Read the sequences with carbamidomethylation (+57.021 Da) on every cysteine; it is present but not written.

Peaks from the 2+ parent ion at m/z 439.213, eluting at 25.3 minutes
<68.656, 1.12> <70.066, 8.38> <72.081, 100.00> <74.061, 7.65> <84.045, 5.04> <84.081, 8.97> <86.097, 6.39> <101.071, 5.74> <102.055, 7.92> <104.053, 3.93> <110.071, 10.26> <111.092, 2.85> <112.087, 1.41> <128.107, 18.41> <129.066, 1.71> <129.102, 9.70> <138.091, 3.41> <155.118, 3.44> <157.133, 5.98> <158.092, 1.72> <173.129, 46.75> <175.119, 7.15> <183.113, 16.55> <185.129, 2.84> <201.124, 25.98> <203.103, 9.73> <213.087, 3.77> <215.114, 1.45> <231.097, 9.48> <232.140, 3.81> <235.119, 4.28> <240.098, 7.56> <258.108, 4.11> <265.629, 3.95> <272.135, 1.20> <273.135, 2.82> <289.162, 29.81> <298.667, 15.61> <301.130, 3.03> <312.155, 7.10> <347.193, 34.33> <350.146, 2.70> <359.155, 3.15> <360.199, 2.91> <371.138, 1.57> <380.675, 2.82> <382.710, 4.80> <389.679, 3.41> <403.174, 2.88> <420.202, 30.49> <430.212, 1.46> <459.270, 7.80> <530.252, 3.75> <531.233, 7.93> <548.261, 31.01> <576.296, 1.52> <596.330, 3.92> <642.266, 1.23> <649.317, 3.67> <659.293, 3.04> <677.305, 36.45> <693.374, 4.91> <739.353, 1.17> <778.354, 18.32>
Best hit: VTEQMGGR
Probability correct: 99%
Competing matches: none close
Mods: none; Bond coverage: 7 of 7; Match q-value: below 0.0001; Precursor neutral mass: 876.411 Da; Stretches of unproven order: none
Identified fragments: 72.081 -> immonium V, 74.061 -> immonium T, 84.045 -> immonium E-H2O, 101.071 -> immonium Q, 102.055 -> immonium E, 104.053 -> immonium M, 112.087 -> immonium R-NH3, 158.092 -> y1-NH3, 173.129 -> a2, 175.119 -> y1, 183.113 -> b2-H2O, 201.124 -> b2, 203.103 -> int TE-CO, 213.087 -> int TE-H2O, 215.114 -> y2-NH3, 231.097 -> int TE, 232.140 -> y2, 240.098 -> int EQ-H2O, 258.108 -> int EQ, 272.135 -> y3-NH3, 289.162 -> y3, 312.155 -> b3-H2O, 359.155 -> int TEQ, 380.675 -> y7-H2O^2+, 389.679 -> y7^2+, 403.174 -> y4-NH3, 420.202 -> y4, 430.212 -> p-H2O^2+, 531.233 -> y5-NH3, 548.261 -> y5, 659.293 -> y6-H2O, 677.305 -> y6, 778.354 -> y7

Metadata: Organism of origin: Pseudomonas aeruginosa PAO1. Conditions of this sample: strain: PAO1; material: cell lysate; medium: iron-starvation medium. Cleavage enzyme: trypsin. The peptides were measured on Q Exactive.